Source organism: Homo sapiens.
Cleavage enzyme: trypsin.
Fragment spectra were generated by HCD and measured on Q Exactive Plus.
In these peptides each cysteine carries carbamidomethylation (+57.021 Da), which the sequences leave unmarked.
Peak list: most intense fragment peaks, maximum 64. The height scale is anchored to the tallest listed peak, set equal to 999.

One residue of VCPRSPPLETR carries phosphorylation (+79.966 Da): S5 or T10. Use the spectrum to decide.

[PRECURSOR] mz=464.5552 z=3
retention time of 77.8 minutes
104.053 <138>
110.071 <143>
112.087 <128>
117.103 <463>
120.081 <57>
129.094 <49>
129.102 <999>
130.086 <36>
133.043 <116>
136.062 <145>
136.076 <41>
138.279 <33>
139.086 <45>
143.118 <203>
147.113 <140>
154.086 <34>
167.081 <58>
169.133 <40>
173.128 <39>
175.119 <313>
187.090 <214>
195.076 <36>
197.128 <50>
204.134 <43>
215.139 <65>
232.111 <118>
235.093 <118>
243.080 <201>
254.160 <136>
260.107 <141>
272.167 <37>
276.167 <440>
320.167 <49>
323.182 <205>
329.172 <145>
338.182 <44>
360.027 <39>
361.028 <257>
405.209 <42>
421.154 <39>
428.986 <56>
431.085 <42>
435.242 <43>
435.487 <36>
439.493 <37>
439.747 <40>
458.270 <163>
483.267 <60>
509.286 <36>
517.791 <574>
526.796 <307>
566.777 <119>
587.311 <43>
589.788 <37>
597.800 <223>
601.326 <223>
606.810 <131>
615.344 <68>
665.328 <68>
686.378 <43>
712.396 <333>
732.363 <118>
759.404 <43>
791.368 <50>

S5 accounts for y2 at 276.167, y5 at 615.344 and y6 at 712.396, which T10 cannot do. The site is S5, that is, VCPRS[Phospho]PPLETR.

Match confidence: 99%
Annotated peaks: {"y1": 175.12, "y2": 276.17, "y3": 405.21, "y5": 615.34, "y6": 712.40, "y9^2": 566.78, "b2": 260.11, "y9-H3PO4^2": 517.79, "y10-H3PO4^2": 597.80, "a2": 232.11, "imm R-NH3": 112.09, "imm C(cam)": 133.04}